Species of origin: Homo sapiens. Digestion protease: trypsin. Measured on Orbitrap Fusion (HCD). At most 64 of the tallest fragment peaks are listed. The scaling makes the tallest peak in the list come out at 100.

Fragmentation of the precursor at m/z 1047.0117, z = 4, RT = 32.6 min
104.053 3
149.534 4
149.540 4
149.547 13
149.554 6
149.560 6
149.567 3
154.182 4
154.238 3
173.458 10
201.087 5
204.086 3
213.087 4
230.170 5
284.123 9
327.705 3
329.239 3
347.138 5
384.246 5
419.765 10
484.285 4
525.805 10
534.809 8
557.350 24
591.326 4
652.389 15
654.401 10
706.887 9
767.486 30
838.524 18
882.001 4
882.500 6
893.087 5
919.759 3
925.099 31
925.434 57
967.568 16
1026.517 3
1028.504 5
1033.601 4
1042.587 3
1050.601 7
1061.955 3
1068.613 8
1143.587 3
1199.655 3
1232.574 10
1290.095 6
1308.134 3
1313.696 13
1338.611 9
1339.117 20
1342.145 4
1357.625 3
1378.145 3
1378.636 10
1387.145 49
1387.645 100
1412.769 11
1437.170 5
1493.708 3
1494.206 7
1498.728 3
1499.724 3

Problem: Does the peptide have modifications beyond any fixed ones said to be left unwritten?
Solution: Yes, the peptide carries a TMT 6/10/11-plex tag on the N-terminus, carbamidomethylation on C15 and carbamidomethylation on C20.

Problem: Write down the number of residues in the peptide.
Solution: 35 residues.

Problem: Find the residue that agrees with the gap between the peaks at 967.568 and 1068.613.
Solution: Observed difference: 101.045. Matching residue: threonine (T). Residue mass: 101.048.

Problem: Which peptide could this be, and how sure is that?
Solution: (tmt)-VLDPIAETMNVPPDC(cam)TFGAC(cam)LRPEEYGVGDLIHNR
Estimated probability: 0.99
Alternatives: -

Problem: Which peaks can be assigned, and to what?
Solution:
104.053  imm. M
201.087  internal-AE
213.087  internal-DP
230.170  intact tag
329.239  b1
347.138  internal-TMN
557.350  b3
652.389  y5
654.401  b4
767.486  b5
838.524  b6
925.099  y24+++
925.434  y24+++ M+1
967.568  b7
1028.504  y18++
1050.601  b8-H2O
1068.613  b8
1143.587  y10
1199.655  b9
1232.574  y21++
1290.095  y22++
1313.696  b10
1338.611  y23++
1339.117  y23++ M+1
1378.145  y24-H2O++
1378.636  y24-NH3++
1387.145  y24++
1387.645  y24++ M+1
1412.769  b11
1493.708  y26++
1494.206  y26++ M+1
1498.728  y13
1499.724  y13 M+1

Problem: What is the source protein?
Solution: EF-hand domain-containing family member B (EFHB, Q8N7U6), residues 498 to 532.

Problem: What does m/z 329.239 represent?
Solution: The signal at m/z 329.239 is annotated b1: the first residue (V), charge 1+.

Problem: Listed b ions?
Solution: b1, b3, b4, b5, b6, b7, b8, b9, b10 and b11.